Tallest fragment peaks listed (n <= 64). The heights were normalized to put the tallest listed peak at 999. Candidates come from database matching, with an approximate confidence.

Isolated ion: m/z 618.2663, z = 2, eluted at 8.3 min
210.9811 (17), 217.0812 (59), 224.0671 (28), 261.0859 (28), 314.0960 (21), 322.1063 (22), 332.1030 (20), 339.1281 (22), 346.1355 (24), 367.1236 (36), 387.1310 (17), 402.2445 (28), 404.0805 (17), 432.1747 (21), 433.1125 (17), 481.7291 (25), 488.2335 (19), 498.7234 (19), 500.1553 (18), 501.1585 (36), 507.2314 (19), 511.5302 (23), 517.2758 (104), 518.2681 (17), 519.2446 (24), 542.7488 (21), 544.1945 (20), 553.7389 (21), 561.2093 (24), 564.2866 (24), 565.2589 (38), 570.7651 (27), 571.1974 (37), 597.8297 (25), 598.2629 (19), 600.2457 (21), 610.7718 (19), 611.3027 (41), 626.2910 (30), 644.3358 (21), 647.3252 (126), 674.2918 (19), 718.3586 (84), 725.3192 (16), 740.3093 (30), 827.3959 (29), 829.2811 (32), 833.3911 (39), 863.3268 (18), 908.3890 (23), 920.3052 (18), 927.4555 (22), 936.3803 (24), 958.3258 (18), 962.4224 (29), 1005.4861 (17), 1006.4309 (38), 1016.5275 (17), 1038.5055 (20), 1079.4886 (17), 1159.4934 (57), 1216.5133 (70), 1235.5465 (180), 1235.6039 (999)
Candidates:
1. EGSEDAEEEIK (90%)
PTMs: none; Theoretical neutral mass: 1234.5201 Da; Share of listed intensity explained: 13%; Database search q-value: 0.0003; Source protein: Vacuolar protein sorting-associated protein 51 (VPS51, P36116); Residues whose order the peaks leave open: G2-S3, E7-K11
Peak annotations: 500.1553 (b5-H2O+); 553.7389 (y10++); 571.1974 (b6-H2O+); 647.3252 (y5+); 718.3586 (y6+); 829.2811 (b8-H2O+); 833.3911 (y7+); 958.3258 (b9-H2O+); 962.4224 (y8+)

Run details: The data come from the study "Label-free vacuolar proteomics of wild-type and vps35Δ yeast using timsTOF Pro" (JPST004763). Biological source: Saccharomyces cerevisiae. Isolated vacuoles digested with the iST kit; label-free DDA-PASEF on a timsTOF Pro; searched against UniProt yeast with PEAKS Studio X at 1% FDR. The digesting enzyme was trypsin. Analysis was carried out on timsTOF Pro.